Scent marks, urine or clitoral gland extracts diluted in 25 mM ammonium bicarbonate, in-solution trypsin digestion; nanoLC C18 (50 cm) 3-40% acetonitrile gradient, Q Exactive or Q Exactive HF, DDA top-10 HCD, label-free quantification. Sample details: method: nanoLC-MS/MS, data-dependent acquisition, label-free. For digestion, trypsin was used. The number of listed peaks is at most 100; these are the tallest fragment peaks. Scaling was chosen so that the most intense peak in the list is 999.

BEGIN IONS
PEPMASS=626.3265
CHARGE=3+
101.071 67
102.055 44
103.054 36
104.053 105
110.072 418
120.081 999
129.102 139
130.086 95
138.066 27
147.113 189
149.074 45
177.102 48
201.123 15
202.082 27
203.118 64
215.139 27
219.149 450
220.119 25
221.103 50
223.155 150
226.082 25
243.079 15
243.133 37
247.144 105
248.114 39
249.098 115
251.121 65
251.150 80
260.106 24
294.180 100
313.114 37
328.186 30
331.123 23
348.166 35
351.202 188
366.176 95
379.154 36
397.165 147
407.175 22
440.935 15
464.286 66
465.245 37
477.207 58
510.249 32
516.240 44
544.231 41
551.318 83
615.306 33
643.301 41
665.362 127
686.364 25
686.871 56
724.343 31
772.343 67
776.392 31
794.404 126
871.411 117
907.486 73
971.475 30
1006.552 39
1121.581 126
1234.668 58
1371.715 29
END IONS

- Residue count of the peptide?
  It contains 16 residues.

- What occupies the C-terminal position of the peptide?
  Lysine, written K.

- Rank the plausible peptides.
  VFMQHIDVLENSLGFK
Reliability: almost certain
Alternatives: none in contention

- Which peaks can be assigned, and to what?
  101.07: immonium Q
102.06: immonium E
104.05: immonium M
110.07: immonium H
120.08: immonium F
129.10: y1-H2O
130.09: y1-NH3
147.11: y1
201.12: SL internal
202.08: NS internal
215.14: LE-CO internal
219.15: a2
223.16: HI-CO internal
243.13: LE internal
247.14: b2
251.15: HI internal
260.11: MQ internal
294.18: y2
313.11: ENS-H2O internal
328.19: IDV internal
331.12: ENS internal
351.20: y3
366.18: HID internal
397.17: MQH internal
407.18: FMQ internal
464.29: y4
465.25: HIDV internal
510.25: MQHI internal
544.23: FMQH internal
551.32: y5
615.31: a5
643.30: b5
665.36: y6
686.36: y12^2
776.39: y7-H2O
794.40: y7
871.41: b7
907.49: y8
1006.55: y9
1121.58: y10
1234.67: y11
1371.72: y12